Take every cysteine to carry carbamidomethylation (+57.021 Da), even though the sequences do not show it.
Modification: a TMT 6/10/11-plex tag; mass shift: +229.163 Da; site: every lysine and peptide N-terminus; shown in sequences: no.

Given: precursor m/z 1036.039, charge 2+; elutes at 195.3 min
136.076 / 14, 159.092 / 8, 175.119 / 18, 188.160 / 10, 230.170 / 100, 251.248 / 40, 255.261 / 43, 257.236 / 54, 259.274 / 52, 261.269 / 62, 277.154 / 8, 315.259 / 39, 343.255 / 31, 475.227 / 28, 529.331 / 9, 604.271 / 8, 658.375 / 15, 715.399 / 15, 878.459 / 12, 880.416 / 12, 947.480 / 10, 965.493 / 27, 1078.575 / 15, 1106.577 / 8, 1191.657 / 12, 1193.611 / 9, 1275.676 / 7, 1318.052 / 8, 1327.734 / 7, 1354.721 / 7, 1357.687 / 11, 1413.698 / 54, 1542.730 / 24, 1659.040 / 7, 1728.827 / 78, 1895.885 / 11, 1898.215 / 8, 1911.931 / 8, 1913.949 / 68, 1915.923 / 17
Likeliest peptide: IWEGYSLLYIEGNER
P(correct): 99%
Other candidates: none close
Elemental formula: C93[13C]4H144N21[15N]O28; Intensity explained: 58%; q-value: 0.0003; Precursor neutral mass: 2070.063 Da
Identified fragments: 136.08 = imm Y | 159.09 = imm W | 175.12 = y1 | 230.17 = tag ion | 277.15 = internal LY | 315.26 = a1 | 343.26 = b1 | 475.23 = y4 | 529.33 = b2 | 604.27 = y5 | 658.38 = b3 | 715.40 = b4 | 878.46 = b5 | 880.42 = y7 | 947.48 = b6-H2O | 965.49 = b6 | 1078.58 = b7 | 1106.58 = y9 | 1191.66 = b8 | 1193.61 = y10 | 1354.72 = b9 | 1413.70 = y12 | 1542.73 = y13 | 1728.83 = y14

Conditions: Species sampled: Mytilus galloprovincialis. The sample: run type: fraction series; material: gills; mixed conditions: control, solvent control (acetone) and TDCPP 10 µg/L at 7 and 28 days; extract: high pH reversed-phase peptide fraction; fraction: fraction 5. Proteins were cut into peptides with trypsin. Run on LTQ Orbitrap Elite.